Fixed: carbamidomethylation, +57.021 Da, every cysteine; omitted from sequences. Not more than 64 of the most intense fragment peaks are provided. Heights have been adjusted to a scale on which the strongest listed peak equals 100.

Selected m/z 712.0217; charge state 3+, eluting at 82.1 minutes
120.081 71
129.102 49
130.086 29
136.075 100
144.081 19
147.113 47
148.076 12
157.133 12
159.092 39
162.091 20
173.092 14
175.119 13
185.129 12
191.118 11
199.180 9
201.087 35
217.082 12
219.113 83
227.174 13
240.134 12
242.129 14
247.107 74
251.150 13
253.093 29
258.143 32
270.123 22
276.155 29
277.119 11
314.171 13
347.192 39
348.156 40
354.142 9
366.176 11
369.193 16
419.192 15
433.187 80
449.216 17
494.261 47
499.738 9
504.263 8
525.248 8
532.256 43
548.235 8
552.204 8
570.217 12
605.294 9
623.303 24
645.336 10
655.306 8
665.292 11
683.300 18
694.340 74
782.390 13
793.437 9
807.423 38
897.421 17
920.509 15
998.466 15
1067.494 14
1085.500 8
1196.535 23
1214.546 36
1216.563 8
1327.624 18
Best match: (+26.02)-YGWVLHDTSELIAEFAEK
Probability correct: 85%
PTMs: an acetaldehyde adduct on the N-terminus; Calculated mass: 2133.0419 Da; Error: +0.7 ppm; Share of listed intensity explained: 87%; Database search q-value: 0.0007; Residues the ladder does not order: Y1-G2
Marked peaks: 147.113 -> y1 | 276.155 -> y2 | 347.192 -> y3 | 494.261 -> y4 | 623.303 -> y5 | 694.340 -> y6 | 807.423 -> y7 | 920.509 -> y8 | 247.107 -> b2 | 433.187 -> b3 | 532.256 -> b4 | 645.336 -> b5 | 782.390 -> b6 | 897.421 -> b7 | 449.216 -> b7²⁺ | 998.466 -> b8 | 499.738 -> b8²⁺ | 1085.500 -> b9 | 1214.546 -> b10 | 1327.624 -> b11 | 129.102 -> y1-H2O | 130.086 -> y1-NH3 | 258.143 -> y2-H2O | 605.294 -> y5-H2O | 1067.494 -> b9-H2O | 1196.535 -> b10-H2O | 655.306 -> b11-H2O²⁺ | 162.091 -> a1 | 219.113 -> a2 | 504.263 -> a4 | 157.133 -> internal IA-CO | 173.092 -> internal AE-CO | 185.129 -> internal IA | 199.180 -> internal LI-CO | 201.087 -> internal AE | 217.082 -> internal DT | 227.174 -> internal LI | 251.150 -> internal LH | 253.093 -> internal HD | 277.119 -> internal EF | 314.171 -> internal IAE | 348.156 -> internal AEF | 354.142 -> internal HDT | 366.176 -> internal LHD | 419.192 -> internal AEFA | 120.081 -> Imm-F | 136.075 -> Imm-Y | 159.092 -> Imm-W

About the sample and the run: Proteolysis: trypsin. The peptides were measured on Q Exactive.